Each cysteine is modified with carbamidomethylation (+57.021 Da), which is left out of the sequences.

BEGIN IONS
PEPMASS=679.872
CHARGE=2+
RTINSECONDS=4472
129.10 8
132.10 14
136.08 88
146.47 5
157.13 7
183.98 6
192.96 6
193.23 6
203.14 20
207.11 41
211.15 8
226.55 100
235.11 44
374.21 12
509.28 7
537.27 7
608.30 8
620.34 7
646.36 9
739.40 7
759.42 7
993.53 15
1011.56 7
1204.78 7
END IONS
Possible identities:
1. YALSGKPLYYAI 0.99
PTMs: none | Calculated monoisotopic mass: 1357.7282 Da | Matched intensity: 62% | Precursor neutral mass: 1357.729 Da | Residues whose order the peaks leave open: Y1-A2, S4-K6, P7-Y9
Ion assignments: 132.10 = y_1 +I; 203.14 = y_2 +A; 739.40 = y_6; 1011.56 = y_9 +SGK; 235.11 = b_2 +YA; 620.34 = b_6; 993.53 = b_9 +PLY; 207.11 = a_2; 211.15 = internal PL; 374.21 = internal PLY; 537.27 = internal PLYY; 608.30 = internal PLYYA; 136.08 = Y immonium

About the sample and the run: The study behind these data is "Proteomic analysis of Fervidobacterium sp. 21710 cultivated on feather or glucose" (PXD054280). The study asks which enzymes the thermophilic anaerobic bacterium Fervidobacterium sp. 21710 uses to degrade chicken feather keratin. Cells were grown with feather or glucose as sole carbon source, and both the cellular proteome and the exoproteome were analysed by label-free shotgun proteomics and compared between feather and glucose cultures. Experimental condition: organism: Fervidobacterium sp; strain: DSM 21710; genome: CP126500. Proteins were proteolysed with trypsin. The instrument in this experiment was Orbitrap Exploris 480.